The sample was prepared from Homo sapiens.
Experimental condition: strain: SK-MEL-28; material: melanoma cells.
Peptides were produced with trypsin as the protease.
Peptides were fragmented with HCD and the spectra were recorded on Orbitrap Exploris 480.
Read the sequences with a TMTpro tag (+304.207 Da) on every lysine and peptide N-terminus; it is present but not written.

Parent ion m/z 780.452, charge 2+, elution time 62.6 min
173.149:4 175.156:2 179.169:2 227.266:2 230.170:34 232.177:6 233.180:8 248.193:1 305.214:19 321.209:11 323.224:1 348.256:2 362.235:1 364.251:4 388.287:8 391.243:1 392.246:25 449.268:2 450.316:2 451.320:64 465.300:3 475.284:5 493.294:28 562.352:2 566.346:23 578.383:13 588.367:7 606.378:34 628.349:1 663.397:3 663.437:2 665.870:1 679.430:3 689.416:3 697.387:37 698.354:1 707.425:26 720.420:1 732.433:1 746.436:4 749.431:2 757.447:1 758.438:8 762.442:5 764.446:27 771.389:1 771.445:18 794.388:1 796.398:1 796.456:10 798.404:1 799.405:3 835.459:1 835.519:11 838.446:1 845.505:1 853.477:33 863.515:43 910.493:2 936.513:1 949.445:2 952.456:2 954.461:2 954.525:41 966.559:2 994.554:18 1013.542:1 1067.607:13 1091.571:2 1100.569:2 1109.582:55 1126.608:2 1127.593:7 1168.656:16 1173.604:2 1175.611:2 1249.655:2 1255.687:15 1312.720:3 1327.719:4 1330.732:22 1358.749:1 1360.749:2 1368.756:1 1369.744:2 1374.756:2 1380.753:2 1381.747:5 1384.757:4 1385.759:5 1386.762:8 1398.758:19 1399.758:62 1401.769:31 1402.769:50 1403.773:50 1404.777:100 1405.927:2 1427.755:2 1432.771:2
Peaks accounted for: y1 = 451.320; y2 = 566.346; y3 = 697.387; y4 = 796.456; y5 = 853.477; y6 = 954.525; y7 = 1067.607; y8 = 1168.656; b1 = 392.246; b2 = 493.294; b3 = 606.378; b4 = 707.425; b5 = 764.446; b6 = 863.515; b7 = 994.554; b8 = 1109.582; y5-H2O = 835.459; y6-H2O = 936.513; b2-H2O = 475.284; b3-H2O = 588.367; b4-H2O = 689.416; b5-H2O = 746.436; b6-H2O = 845.505; b8-H2O = 1091.571; a1 = 364.251; a2 = 465.300; a3 = 578.383; a4 = 679.430; a6 = 835.519; a7 = 966.559; parent-H2O 2+ = 771.445; cleaved tag = 305.214
Best hit: STITGVMDK
Estimated probability: 99%
Calculated monoisotopic mass: 1558.8886 Da
Intensity explained: 52%
Species: Homo sapiens
Specificity: one end was not made by the enzyme
Order not shown by the fragments: none